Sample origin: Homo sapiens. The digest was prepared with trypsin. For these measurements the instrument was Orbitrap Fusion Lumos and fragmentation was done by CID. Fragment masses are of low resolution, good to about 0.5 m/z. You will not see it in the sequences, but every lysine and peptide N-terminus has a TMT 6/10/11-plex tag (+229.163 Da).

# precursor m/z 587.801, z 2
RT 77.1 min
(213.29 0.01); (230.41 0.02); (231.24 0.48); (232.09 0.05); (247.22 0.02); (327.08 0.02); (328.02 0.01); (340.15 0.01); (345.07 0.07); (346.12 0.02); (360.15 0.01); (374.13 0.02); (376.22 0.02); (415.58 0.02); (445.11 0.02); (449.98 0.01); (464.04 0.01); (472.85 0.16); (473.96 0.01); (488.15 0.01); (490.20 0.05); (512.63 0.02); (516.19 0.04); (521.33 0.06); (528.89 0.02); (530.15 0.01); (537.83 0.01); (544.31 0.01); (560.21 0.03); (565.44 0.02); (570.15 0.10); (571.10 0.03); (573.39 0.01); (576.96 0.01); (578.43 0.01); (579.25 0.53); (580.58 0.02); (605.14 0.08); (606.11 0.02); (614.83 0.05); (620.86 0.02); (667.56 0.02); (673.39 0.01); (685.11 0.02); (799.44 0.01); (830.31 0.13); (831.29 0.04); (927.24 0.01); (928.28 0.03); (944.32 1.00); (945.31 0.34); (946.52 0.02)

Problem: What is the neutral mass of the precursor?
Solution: It comes to 1173.587 Da, via (m/z − 1.00728) × 2.

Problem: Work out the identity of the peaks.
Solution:
y2 231.24
y3 345.07
y4 472.85
y5 570.15
y6 685.11
b2 490.20
b3 605.14
b5 830.31
b6 944.32
y4 13C 473.96
y5 13C 571.10
b3 13C 606.11
b5 13C 831.29
b6 13C 945.31

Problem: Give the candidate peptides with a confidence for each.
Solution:
1. IFDPQNPD (confidence 98%)

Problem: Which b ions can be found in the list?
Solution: b2, b3, b5 and b6.

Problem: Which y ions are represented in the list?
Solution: y2, y3, y4, y5 and y6.

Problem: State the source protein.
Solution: Crk-like protein (CRKL, P46109), residues 293 to 300.

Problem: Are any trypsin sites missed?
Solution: None.